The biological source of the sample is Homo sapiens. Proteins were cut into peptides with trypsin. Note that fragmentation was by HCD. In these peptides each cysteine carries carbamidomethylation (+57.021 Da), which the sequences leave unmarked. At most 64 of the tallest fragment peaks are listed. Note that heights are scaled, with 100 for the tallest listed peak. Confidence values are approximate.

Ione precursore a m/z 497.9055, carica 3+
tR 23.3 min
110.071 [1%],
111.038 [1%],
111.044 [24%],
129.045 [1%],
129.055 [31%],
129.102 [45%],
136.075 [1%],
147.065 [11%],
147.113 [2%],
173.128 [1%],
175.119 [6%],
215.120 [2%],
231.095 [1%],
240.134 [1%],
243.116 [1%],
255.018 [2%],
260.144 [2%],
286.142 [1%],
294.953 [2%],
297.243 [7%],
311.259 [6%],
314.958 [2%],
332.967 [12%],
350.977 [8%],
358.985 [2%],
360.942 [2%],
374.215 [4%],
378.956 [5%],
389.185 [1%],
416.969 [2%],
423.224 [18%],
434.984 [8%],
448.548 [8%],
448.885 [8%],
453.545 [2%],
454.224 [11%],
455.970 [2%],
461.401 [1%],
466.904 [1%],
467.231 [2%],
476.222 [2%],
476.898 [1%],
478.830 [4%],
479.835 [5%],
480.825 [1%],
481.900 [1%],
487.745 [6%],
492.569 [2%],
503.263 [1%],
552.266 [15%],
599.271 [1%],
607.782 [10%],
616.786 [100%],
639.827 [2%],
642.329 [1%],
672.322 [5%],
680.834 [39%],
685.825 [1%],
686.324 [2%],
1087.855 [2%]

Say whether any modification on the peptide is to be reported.
No, nothing to report.

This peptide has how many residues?
The peptide is 11 residues long.

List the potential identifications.
MKEEEWREAQR (0.99)

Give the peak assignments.
175.119: y(1)+
243.116: b(2)-NH3+
260.144: b(2)+
374.215: y(3)+
389.185: b(3)+
423.224: y(6)++
454.224: y(10)+++
487.745: y(7)++
503.263: y(4)+
552.266: y(8)++
607.782: y(9)-H2O++
616.786: y(9)++
642.329: y(5)-NH3+
672.322: y(10)-NH3++
680.834: y(10)++